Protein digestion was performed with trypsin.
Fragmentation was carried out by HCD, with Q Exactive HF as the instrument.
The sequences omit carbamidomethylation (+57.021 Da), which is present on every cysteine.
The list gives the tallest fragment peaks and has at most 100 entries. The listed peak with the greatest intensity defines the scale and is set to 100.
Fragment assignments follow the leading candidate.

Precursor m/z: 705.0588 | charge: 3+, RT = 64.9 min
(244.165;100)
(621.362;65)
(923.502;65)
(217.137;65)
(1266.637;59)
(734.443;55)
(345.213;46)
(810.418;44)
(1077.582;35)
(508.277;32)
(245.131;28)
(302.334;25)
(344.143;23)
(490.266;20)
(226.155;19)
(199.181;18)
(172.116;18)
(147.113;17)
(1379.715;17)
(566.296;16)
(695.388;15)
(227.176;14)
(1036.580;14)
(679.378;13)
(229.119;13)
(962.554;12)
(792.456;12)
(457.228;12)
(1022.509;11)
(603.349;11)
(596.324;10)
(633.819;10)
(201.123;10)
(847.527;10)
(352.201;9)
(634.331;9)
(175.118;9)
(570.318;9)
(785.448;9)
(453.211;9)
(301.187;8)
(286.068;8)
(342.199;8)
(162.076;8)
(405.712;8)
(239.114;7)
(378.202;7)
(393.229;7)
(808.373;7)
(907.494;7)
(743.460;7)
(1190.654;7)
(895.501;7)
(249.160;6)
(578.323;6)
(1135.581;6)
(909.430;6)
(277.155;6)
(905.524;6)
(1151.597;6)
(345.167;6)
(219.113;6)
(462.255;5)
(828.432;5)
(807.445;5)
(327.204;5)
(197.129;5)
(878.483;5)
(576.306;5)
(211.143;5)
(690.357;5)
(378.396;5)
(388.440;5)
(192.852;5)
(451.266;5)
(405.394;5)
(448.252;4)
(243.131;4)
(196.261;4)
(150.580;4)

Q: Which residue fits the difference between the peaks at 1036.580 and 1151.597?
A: Measured gap 115.017 versus residue mass 115.027: a match to aspartate (D).

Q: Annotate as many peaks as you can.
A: 147.11 y1 | 199.18 internal-LL-CO | 201.12 internal-DL-CO | 217.14 a2 | 226.16 y2-H2O | 227.18 internal-LL | 229.12 internal-DL | 239.11 internal-TH | 244.17 y2 | 245.13 b2 | 249.16 internal-LY-CO | 277.16 internal-LY | 327.20 y3-H2O | 342.20 internal-DLI | 344.14 internal-IDD | 345.21 y3 | 378.20 internal-LYT | 405.71 b7(2+) | 451.27 internal-LTHV | 453.21 internal-THVD | 457.23 internal-DLID | 462.26 b8(2+) | 490.27 y4-H2O | 508.28 y4 | 576.31 b10(2+) | 596.32 b5 | 603.35 y5-H2O | 621.36 y5 | 633.82 b11(2+) | 690.36 b12(2+) | 695.39 b6 | 734.44 y6 | 810.42 b7 | 847.53 y7 | 878.48 y15(2+) | 895.50 a8 | 923.50 b8 | 962.55 y8 | 1036.58 b9 | 1077.58 y9 | 1151.60 b10 | 1190.65 y10 | 1266.64 b11 | 1379.72 b12

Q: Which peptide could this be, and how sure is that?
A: MLLTHVDLIDDLLLYTPK
Confidence: almost certain
Runners-up: none